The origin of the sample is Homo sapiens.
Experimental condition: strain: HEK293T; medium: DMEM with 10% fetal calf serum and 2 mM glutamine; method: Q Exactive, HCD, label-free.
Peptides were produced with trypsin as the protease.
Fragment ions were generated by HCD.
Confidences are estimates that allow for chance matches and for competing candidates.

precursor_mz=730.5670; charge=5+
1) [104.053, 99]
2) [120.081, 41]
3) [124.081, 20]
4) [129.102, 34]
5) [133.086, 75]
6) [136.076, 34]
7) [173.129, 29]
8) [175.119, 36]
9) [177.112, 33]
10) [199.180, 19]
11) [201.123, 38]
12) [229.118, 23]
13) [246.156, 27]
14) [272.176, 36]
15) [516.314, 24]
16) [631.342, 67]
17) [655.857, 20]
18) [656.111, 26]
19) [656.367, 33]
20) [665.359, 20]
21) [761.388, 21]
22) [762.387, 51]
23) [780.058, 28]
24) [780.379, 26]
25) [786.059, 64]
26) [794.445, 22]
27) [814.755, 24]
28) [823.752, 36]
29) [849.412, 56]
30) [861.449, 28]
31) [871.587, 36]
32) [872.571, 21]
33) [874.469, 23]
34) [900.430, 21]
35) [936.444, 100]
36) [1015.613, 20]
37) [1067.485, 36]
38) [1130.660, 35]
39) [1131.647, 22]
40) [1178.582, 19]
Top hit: DIRGDKITWIEGKEPGC[Carbamidomethyl]ETIGLLMSSMDDLIR 90%
Modified residues: carbamidomethylation on C17
Precursor error: -0.3 ppm
Order taken from the database: D1-I2, R3-G21, D29-I31
Annotation: 104.053 M immonium, 175.119 y1, 201.123 a2, 229.118 b2, 516.314 y4, 631.342 y5, 762.387 y6, 786.059 b21^3+, 823.752 b22^3+, 849.412 y7, 861.449 b23^3+, 936.444 y8, 1067.485 y9, 1178.582 b21^2+